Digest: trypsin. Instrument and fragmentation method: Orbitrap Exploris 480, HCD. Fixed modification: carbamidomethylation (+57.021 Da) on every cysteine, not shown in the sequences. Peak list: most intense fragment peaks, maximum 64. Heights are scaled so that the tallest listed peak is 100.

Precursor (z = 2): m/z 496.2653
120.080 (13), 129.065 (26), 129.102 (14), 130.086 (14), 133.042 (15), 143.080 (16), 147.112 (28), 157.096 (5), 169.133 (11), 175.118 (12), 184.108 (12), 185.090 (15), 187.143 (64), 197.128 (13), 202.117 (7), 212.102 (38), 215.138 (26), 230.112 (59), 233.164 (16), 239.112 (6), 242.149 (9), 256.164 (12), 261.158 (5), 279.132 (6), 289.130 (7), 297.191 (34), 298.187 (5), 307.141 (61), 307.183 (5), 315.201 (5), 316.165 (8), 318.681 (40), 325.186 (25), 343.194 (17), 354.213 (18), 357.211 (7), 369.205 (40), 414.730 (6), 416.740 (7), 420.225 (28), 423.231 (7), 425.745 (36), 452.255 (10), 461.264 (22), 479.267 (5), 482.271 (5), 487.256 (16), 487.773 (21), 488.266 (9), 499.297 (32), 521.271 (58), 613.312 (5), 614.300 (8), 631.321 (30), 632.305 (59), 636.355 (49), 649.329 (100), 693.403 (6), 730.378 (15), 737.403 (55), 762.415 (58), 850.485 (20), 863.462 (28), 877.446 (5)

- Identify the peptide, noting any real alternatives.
  GATLQTLCK
Probability: 0.99
Close rivals: -

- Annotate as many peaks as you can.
  129.07 b2, 129.10 y1-18, 130.09 y1-17, 133.04 imm. C(cam), 147.11 y1, 187.14 TL-28 internal, 197.13 TL-18 internal, 202.12 a3, 212.10 b3-18, 215.14 TL internal, 230.11 b3, 242.15 LQ internal, 289.13 y2-18, 307.14 y2, 315.20 a4, 316.17 y5-18^2, 325.19 b4-18, 343.19 b4, 420.23 y3, 423.23 y7-18^2, 487.26 p-18^2, 521.27 y4, 631.32 y5-18, 632.31 y5-17, 649.33 y5, 762.42 y6, 863.46 y7

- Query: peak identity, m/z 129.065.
  What appears at m/z 129.065 is b2, namely the first 2 residues (GA), charge 1+.